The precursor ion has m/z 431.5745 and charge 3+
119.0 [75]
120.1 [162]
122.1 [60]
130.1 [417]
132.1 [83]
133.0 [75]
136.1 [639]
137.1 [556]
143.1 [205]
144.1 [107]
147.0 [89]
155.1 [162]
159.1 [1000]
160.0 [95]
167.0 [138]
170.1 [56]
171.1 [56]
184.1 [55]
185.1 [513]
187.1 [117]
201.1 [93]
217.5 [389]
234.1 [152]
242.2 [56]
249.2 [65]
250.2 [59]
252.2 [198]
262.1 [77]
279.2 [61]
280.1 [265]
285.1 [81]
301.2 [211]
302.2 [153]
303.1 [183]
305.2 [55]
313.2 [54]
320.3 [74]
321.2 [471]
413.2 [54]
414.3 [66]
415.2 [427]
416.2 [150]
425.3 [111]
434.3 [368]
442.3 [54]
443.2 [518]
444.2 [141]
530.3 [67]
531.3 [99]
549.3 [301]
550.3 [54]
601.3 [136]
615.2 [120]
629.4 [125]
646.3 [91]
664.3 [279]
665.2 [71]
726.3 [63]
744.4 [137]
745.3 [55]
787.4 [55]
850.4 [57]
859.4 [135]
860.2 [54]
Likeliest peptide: R(+10.01)LYWDDLK(+8.01)R(+10.01)
How sure: 0.99
Modified residues: a heavy SILAC label on R1, a heavy SILAC label on K8 and a heavy SILAC label on R9
Elemental formula: C40[13C]18H89N7[15N]10O15
Mass error: -1.1 ppm
Backbone bonds with an ion: 7 of 8
Organism: Homo sapiens
Neutral mass: 1291.702 Da
Order taken from the database: R1-L2
Annotation: 159.1 is imm W; 136.1 is imm Y; 443.2 is b3; 185.1 is y1; 321.2 is y2; 415.2 is a3; 434.3 is y3; 549.3 is y4; 664.3 is y5; 280.1 is b2; 252.2 is a2; 303.1 is y2-H2O; 444.2 is b3 iso1; 167.0 is y1-H2O; 744.4 is b5; 859.4 is b6; 629.4 is b4; 531.3 is y4-H2O; 646.3 is y5-H2O; 262.1 is b2-H2O; 665.2 is y5 iso1; 726.3 is b5-H2O; 850.4 is y6; 745.3 is b5 iso1; 860.2 is b6 iso1; 550.3 is y4 iso1

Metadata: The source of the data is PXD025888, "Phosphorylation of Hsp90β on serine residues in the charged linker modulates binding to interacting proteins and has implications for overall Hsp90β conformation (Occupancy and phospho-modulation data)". Sample: Homo sapiens. Acquisition instrument: Orbitrap Fusion. Fragment m/z values are accurate only to about 0.5.